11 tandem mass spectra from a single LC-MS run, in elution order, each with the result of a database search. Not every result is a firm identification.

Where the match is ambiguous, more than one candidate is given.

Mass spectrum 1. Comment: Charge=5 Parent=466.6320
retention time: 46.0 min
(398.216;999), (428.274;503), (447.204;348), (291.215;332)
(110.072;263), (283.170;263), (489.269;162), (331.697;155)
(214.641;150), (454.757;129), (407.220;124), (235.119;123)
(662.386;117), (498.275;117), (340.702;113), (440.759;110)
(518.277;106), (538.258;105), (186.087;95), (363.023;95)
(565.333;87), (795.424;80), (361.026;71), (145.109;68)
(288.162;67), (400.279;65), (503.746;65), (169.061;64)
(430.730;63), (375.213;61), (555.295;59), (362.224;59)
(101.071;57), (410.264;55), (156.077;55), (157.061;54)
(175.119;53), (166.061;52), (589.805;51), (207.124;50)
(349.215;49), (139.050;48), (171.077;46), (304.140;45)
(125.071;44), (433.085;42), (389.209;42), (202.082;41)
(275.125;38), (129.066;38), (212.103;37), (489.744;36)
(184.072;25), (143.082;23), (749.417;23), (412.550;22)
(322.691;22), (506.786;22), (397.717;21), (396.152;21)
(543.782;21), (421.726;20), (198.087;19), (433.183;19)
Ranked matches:
1. (itraq4)-VRPNS(ph)DLSNSTGQSPHHK(itraq4) - very high, 99%
Measured neutral mass: 2328.124 Da
Fragment matches: y_1 at 291.215, y_2 at 428.274, y_2++ at 214.641, y_3 at 565.333, y_3++ at 283.170, y_4 at 662.386, y_4++ at 331.697, y_5 at 749.417, y_5++ at 375.213, y_8++ at 518.277, b_2 at 400.279, b_6++ at 447.204, b_7++ at 503.746, y_2-H2O at 410.264, y_6-NH3++ at 430.730, b_5-H3PO4++ at 340.702, b_6-H3PO4 at 795.424, b_6-H3PO4++ at 398.216, b_7-H3PO4++ at 454.757, b_8-H3PO4++ at 498.275, b_8-H2O++ at 538.258, b_9-H3PO4++ at 555.295, int. SN-H2O at 184.072, int. GQ at 186.087, int. SN at 202.082, int. PH-CO at 207.124, int. PN at 212.103, int. PH at 235.119, int. HH at 275.125, Q immonium at 101.071, H immonium at 110.072, cleaved tag at 145.109

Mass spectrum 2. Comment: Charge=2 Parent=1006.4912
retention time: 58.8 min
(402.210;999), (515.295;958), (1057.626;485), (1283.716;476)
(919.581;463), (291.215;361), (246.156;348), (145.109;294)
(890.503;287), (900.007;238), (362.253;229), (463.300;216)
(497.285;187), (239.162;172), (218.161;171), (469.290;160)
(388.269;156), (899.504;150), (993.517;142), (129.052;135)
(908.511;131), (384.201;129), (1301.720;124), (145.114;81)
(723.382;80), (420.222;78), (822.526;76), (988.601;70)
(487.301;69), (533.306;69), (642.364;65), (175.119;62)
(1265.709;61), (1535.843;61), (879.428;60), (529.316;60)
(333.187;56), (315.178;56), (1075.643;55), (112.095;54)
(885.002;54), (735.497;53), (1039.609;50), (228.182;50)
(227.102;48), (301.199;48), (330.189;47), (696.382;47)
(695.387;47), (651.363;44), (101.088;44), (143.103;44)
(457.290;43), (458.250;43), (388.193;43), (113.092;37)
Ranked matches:
1. (itraq4)-TSS(ph)LPESS(ph)PSK(itraq4)TAK(itraq4) - moderate, 75%
2. (itraq4)-TSSLPES(ph)S(ph)PSK(itraq4)TAK(itraq4) - very low, 15%
Measured neutral mass: 2010.968 Da
Fragment matches, assuming the first: y_1 at 291.215, y_2 at 362.253, y_3 at 463.300, y_4 at 735.497, y_5 at 822.526, y_6 at 919.581, b_1 at 246.156, b_2 at 333.187, y_7-H3PO4 at 988.601, y_8-H3PO4 at 1075.643, y_10-H3PO4 at 1301.720, y_10-H3PO4++ at 651.363, b_2-H2O at 315.178, b_3-H3PO4 at 402.210, b_4-H3PO4 at 515.295, a_1 at 218.161, int. PE at 227.102, int. PSK(itraq4) at 457.290, cleaved tag at 145.109

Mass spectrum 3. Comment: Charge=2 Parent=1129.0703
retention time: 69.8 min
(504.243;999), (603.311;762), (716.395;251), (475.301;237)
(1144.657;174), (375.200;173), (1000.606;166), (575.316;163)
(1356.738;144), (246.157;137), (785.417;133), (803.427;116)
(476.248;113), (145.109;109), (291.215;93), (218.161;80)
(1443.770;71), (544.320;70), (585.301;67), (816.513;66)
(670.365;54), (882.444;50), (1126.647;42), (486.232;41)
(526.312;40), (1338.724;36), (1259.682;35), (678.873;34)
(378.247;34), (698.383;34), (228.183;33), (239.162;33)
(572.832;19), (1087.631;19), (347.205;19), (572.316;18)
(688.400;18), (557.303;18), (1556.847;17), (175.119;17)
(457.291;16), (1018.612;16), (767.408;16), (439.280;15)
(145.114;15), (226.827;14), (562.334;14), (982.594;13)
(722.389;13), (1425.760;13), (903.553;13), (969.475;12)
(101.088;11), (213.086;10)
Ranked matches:
1. (itraq4)-TEEVLSPDGSPSK(itraq4)S(ph)PSK(itraq4) - low, 55%
2. (itraq4)-TEEVLSPDGS(ph)PSK(itraq4)SPSK(itraq4) - low, 40%
3. (itraq4)-TEEVLSPDGSPS(ph)K(itraq4)SPSK(itraq4) - very low, 5%
Measured neutral mass: 2256.126 Da
Fragment matches, assuming the first: y_1 at 291.215, y_2 at 378.247, y_3 at 475.301, b_1 at 246.157, b_2 at 375.200, b_3 at 504.243, b_4 at 603.311, b_5 at 716.395, b_6 at 803.427, y_3-H2O at 457.291, y_4-H3PO4 at 544.320, y_5-H3PO4 at 816.513, y_6-H3PO4 at 903.553, y_7-H3PO4 at 1000.606, y_8-H3PO4 at 1087.631, y_9-H3PO4 at 1144.657, y_9-H3PO4++ at 572.832, y_10-H3PO4 at 1259.682, y_11-H3PO4 at 1356.738, y_11-H3PO4++ at 678.873, y_12-H3PO4 at 1443.770, y_12-H3PO4++ at 722.389, y_13-H3PO4 at 1556.847, b_3-H2O at 486.232, b_4-H2O at 585.301, b_5-H2O at 698.383, b_6-H2O at 785.417, a_1 at 218.161, a_2 at 347.205, a_3 at 476.248, a_4 at 575.316, a_5 at 688.400, int. PD at 213.086, cleaved tag at 145.109

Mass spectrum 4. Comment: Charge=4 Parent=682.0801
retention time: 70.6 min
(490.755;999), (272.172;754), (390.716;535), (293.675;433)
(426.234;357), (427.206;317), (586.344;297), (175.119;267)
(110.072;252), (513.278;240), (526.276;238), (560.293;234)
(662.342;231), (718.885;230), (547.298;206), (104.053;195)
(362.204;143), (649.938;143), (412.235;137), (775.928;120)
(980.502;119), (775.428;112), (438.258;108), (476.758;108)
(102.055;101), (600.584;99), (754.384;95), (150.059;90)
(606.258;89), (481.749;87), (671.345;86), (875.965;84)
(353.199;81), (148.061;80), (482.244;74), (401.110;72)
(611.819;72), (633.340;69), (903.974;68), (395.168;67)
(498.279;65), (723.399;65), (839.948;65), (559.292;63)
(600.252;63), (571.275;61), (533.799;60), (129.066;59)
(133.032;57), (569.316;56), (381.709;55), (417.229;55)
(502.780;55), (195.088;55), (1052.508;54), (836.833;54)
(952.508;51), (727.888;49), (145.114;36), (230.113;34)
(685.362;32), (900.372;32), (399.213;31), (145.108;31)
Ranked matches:
1. (itraq4)-ARVDHGAEIITQS(ph)PSRSSVAS(ph)PR - moderate, 80%
2. (itraq4)-ARVDHGAEIIT(ph)QSPSRSSVAS(ph)PR - very low, 10%
Measured neutral mass: 2724.291 Da
Fragment matches, assuming the first: y_1 at 175.119, y_2 at 272.172, b_4 at 586.344, b_4++ at 293.675, b_5 at 723.399, b_5++ at 362.204, b_6++ at 390.716, b_7++ at 426.234, b_8 at 980.502, b_8++ at 490.755, b_9++ at 547.298, y_4-H3PO4 at 412.235, y_7-H3PO4 at 685.362, y_10-H3PO4++ at 513.278, b_4-NH3 at 569.316, b_5-H2O++ at 353.199, b_6-H2O++ at 381.709, b_7-H2O++ at 417.229, b_8-H2O++ at 481.749, b_8-NH3++ at 482.244, a_8 at 952.508, int. GA at 129.066, int. HG at 195.088, int. TQ at 230.113, int. HGAE at 395.168, E immonium at 102.055, H immonium at 110.072, cleaved tag at 145.108

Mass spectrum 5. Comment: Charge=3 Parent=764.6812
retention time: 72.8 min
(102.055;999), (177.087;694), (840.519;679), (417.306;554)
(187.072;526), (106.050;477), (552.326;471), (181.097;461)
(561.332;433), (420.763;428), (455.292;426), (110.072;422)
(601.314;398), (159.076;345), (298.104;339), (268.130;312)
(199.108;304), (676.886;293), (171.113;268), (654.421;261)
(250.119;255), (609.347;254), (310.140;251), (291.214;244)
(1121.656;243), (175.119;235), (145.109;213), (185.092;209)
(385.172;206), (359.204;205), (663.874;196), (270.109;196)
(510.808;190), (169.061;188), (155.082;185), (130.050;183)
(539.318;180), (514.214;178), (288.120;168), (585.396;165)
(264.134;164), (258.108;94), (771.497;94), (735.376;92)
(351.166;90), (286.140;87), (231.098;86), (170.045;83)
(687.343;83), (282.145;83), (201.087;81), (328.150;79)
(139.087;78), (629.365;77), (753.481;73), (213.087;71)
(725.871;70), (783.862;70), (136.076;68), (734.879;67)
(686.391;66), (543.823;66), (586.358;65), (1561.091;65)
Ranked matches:
1. (itraq4)-K(itraq4)PASVS(ph)PTTPTS(ph)PTEGEAS - low, 40%
2. (itraq4)-K(itraq4)PASVS(ph)PTT(ph)PTSPTEGEAS - very low, 35%
3. (itraq4)-K(itraq4)PASVS(ph)PTTPT(ph)SPTEGEAS - very low, 5%
Measured neutral mass: 2291.022 Da
Fragment matches, assuming the first: y_1 at 106.050, y_2 at 177.087, b_1 at 417.306, b_3 at 585.396, b_5 at 771.497, y_2-H2O at 159.076, y_3-H2O at 288.120, b_4-H2O at 654.421, b_5-H2O at 753.481, b_6-H3PO4 at 840.519, b_6-H3PO4++ at 420.763, int. GEA at 258.108, int. PTE-H2O at 310.140, int. PTE at 328.150, int. PTEG at 385.172, int. PTEGE at 514.214, E immonium at 102.055, cleaved tag at 145.109

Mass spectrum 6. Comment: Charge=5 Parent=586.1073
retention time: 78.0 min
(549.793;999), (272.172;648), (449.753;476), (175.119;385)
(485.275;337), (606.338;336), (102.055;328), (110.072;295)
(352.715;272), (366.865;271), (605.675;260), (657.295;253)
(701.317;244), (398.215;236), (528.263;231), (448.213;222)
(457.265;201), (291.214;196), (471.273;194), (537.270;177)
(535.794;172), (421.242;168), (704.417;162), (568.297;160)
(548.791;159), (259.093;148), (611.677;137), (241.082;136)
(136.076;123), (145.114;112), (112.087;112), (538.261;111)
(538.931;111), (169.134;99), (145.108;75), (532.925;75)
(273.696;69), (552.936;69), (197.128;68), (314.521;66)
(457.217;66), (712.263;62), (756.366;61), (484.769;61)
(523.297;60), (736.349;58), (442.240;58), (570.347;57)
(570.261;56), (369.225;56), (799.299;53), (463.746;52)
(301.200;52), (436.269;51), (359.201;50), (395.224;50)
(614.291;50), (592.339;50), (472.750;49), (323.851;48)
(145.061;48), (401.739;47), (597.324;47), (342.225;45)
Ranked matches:
1. (itraq4)-AK(itraq4)TDHGAEIVYK(itraq4)SPVVSGDTS(ph)PR - moderate, 65%
2. (itraq4)-AK(itraq4)TDHGAEIVYK(itraq4)SPVVSGDT(ph)SPR - very low, 35%
Measured neutral mass: 2925.500 Da
Fragment matches, assuming the first: y_1 at 175.119, y_2 at 272.172, y_6 at 712.263, y_7 at 799.299, b_4 at 704.417, b_4++ at 352.715, b_5++ at 421.242, b_6++ at 449.753, b_7++ at 485.275, b_7+++ at 323.851, b_8++ at 549.793, b_8+++ at 366.865, b_9++ at 606.338, b_13+++ at 611.677, y_4-H3PO4 at 442.240, y_6-H3PO4 at 614.291, y_7-H3PO4 at 701.317, b_9-H2O++ at 597.324, int. SG at 145.061, int. PV-CO at 169.134, int. PV at 197.128, int. YK(itraq4) at 436.269, int. YK(itraq4)S at 523.297, E immonium at 102.055, H immonium at 110.072, R-NH3 immonium at 112.087, Y immonium at 136.076, cleaved tag at 145.108

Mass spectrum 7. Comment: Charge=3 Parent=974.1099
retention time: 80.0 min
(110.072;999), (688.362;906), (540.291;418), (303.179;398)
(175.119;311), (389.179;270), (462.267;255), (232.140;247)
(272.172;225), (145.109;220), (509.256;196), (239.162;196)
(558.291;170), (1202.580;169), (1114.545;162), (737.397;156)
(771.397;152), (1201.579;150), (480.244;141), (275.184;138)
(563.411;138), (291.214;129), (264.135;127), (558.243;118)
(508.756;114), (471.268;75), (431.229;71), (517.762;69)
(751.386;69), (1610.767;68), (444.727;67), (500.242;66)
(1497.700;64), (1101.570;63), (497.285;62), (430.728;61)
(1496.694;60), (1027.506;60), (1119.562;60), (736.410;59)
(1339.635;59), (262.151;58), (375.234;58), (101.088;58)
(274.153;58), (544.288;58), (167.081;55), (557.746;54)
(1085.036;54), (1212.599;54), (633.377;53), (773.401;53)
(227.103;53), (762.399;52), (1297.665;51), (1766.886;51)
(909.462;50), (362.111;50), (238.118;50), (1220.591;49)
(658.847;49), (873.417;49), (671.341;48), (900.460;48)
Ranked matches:
1. (itraq4)-SAPAS(ph)PNHAGVLSAHSSGAQT(ph)PESLSR - very high, 99%
Measured neutral mass: 2919.308 Da
Fragment matches: y_1 at 175.119, y_2 at 262.151, y_3 at 375.234, y_4 at 462.267, y_6 at 688.362, b_1 at 232.140, b_2 at 303.179, b_4 at 471.268, b_10++ at 557.746, y_6-NH3 at 671.341, y_7-H3PO4 at 771.397, y_11-H3PO4 at 1114.545, y_12-H3PO4 at 1201.579, b_5-H3PO4 at 540.291, b_7-H3PO4 at 751.386, b_8-H3PO4++ at 444.727, b_9-H3PO4++ at 480.244, b_10-H3PO4++ at 508.756, b_11-H3PO4++ at 558.291, b_15-H3PO4++ at 762.399, a_2 at 275.184, int. PE at 227.103, H immonium at 110.072, cleaved tag at 145.109, y_12-H3PO4 M+1 at 1202.580

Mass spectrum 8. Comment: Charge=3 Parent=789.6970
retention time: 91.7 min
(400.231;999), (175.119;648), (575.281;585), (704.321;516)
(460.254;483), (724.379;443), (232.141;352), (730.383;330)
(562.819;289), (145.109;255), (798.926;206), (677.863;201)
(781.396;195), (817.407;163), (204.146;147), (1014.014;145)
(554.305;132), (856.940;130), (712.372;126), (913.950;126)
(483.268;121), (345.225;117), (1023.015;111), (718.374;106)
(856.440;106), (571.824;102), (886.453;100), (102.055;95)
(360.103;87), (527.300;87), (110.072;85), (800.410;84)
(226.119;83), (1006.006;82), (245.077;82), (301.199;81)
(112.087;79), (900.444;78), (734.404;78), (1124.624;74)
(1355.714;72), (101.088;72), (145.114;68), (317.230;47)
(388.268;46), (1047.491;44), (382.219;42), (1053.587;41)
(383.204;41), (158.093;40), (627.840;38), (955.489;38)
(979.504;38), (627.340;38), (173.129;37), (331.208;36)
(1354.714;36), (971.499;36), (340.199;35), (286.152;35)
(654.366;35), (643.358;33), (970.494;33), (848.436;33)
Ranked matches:
1. (itraq4)-SIDDEITEAK(itraq4)S(ph)GTAT(ph)PQR - moderate, 75%
2. (itraq4)-SIDDEIT(ph)EAK(itraq4)SGTAT(ph)PQR - very low, 20%
Measured neutral mass: 2366.069 Da
Fragment matches, assuming the first: y_1 at 175.119, y_3 at 400.231, b_1 at 232.141, b_2 at 345.225, b_3 at 460.254, b_4 at 575.281, b_5 at 704.321, b_6 at 817.407, b_8 at 1047.491, y_1-NH3 at 158.093, y_2-NH3 at 286.152, y_3-H2O at 382.219, y_3-NH3 at 383.204, y_4-H3PO4 at 483.268, y_5-H3PO4 at 554.305, y_7-H3PO4 at 712.372, b_7-H2O at 900.444, b_11-H3PO4++ at 730.383, a_1 at 204.146, a_2 at 317.230, int. PQ at 226.119, int. DE at 245.077, int. DDE at 360.103, E immonium at 102.055, R-NH3 immonium at 112.087, cleaved tag at 145.109

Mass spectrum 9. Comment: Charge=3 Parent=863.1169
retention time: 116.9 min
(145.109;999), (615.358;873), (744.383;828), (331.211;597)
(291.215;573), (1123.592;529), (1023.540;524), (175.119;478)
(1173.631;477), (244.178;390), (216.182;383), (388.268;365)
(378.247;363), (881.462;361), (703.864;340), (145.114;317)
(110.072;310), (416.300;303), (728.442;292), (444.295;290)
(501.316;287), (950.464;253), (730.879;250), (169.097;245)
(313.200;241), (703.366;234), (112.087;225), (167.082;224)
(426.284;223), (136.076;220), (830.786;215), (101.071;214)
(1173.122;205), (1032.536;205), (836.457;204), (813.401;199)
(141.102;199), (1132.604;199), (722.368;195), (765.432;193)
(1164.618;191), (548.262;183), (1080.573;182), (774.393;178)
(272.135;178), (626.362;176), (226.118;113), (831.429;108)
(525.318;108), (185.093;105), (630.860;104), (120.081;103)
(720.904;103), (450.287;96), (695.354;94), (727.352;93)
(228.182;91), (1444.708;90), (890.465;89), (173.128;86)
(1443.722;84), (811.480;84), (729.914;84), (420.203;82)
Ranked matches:
1. (itraq4)-VSIGNITLSPAVSRHS(ph)PVQMNR - high, 95%
Measured neutral mass: 2586.329 Da
Fragment matches: y_1 at 175.119, y_3 at 420.203, y_4 at 548.262, y_6 at 744.383, b_1 at 244.178, b_2 at 331.211, b_3 at 444.295, b_4 at 501.316, b_5 at 615.358, b_6 at 728.442, y_2-NH3 at 272.135, y_6-NH3 at 727.352, y_7-H3PO4 at 813.401, y_8-H3PO4 at 950.464, y_13-H3PO4++ at 730.879, y_14-H3PO4++ at 774.393, y_16-H3PO4++ at 881.462, y_19-H3PO4++ at 1023.540, y_21-H3PO4++ at 1123.592, b_2-H2O at 313.200, b_3-H2O at 426.284, b_7-H2O at 811.480, a_1 at 216.182, a_3 at 416.300, int. PA-CO at 141.102, int. SP-H2O at 167.082, int. PA at 169.097, int. SP at 185.093, Q immonium at 101.071, H immonium at 110.072, R-NH3 immonium at 112.087, cleaved tag at 145.109

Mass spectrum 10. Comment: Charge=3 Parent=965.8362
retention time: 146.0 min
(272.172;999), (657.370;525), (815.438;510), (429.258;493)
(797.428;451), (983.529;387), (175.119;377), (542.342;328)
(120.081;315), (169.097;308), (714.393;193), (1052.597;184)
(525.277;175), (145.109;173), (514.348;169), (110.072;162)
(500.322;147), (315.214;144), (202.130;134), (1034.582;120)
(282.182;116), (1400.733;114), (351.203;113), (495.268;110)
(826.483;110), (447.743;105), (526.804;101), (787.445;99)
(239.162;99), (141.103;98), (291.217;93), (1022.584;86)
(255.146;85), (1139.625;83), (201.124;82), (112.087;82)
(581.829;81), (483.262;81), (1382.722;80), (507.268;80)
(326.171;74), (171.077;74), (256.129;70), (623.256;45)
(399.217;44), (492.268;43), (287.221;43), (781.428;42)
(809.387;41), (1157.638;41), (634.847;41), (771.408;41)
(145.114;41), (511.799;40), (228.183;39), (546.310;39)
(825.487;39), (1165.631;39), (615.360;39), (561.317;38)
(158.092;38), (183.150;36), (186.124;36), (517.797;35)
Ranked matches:
1. (itraq4)-GLNLDGTPALSTLGGFSPASK(itraq4)PSS(ph)PR - high, 90%
2. (itraq4)-GLNLDGTPALSTLGGFSPASK(itraq4)PS(ph)SPR - very low, 5%
Measured neutral mass: 2894.487 Da
Fragment matches, assuming the first: y_1 at 175.119, y_2 at 272.172, y_5 at 623.256, b_1 at 202.130, b_2 at 315.214, b_3 at 429.258, b_4 at 542.342, b_5 at 657.370, b_6 at 714.393, b_7 at 815.438, b_9 at 983.529, y_1-NH3 at 158.092, y_2-NH3 at 255.146, y_5-H3PO4 at 525.277, y_9-H3PO4 at 1052.597, y_9-H3PO4++ at 526.804, y_10-H3PO4 at 1139.625, y_13-H3PO4 at 1400.733, b_7-H2O at 797.428, b_11-H2O at 1165.631, a_2 at 287.221, a_4 at 514.348, a_7 at 787.445, int. PA-CO at 141.103, int. PA at 169.097, int. LS at 201.124, int. GTP at 256.129, int. PAL at 282.182, R-NH3 immonium at 112.087, F immonium at 120.081, cleaved tag at 145.109

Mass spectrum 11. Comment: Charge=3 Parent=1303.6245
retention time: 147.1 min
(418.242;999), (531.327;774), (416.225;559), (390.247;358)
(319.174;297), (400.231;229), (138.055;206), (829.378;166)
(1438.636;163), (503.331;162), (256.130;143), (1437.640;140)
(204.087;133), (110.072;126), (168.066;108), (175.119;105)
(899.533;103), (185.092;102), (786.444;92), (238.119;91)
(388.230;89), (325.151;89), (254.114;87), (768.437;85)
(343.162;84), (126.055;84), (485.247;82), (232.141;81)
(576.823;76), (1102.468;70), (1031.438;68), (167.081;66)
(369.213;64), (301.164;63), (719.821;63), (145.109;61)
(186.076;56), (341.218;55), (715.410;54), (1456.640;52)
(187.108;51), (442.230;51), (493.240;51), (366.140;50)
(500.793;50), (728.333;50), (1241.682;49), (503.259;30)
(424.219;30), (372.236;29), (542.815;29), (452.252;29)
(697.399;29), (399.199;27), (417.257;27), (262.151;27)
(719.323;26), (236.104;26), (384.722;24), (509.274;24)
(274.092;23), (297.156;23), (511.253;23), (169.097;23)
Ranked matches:
1. (itraq4)-SSVLPSALTTSAPSSAVSVVSSVDPTHASDTGGES(ph)PGSR - high, 85%
Measured neutral mass: 3907.852 Da
Fragment matches: y_1 at 175.119, y_2 at 262.151, y_4 at 416.225, b_1 at 232.141, b_2 at 319.174, b_3 at 418.242, b_4 at 531.327, b_6 at 715.410, b_7 at 786.444, b_8 at 899.533, y_4-NH3 at 399.199, y_5-H3PO4 at 485.247, y_8-H3PO4 at 728.333, y_9-H3PO4 at 829.378, y_11-H3PO4 at 1031.438, y_12-H3PO4 at 1102.468, y_15-H3PO4 at 1437.640, y_15-H3PO4++ at 719.323, b_2-H2O at 301.164, b_3-H2O at 400.231, b_6-H2O at 697.399, b_7-H2O at 768.437, b_12-H2O at 1241.682, a_3 at 390.247, a_4 at 503.331, int. PS-H2O at 167.081, int. AP at 169.097, int. PS at 185.092, int. SV at 187.108, int. PSA-H2O at 238.119, int. PSA at 256.130, int. SAPS at 343.162, int. LPSA at 369.213, int. PSSAV at 442.230, H immonium at 110.072, cleaved tag at 145.109, y_15-H3PO4 M+1 at 1438.636

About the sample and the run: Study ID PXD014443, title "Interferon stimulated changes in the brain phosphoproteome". The sample is from Mus musculus. Cleavage enzyme: trypsin. Acquisition instrument: Q Exactive.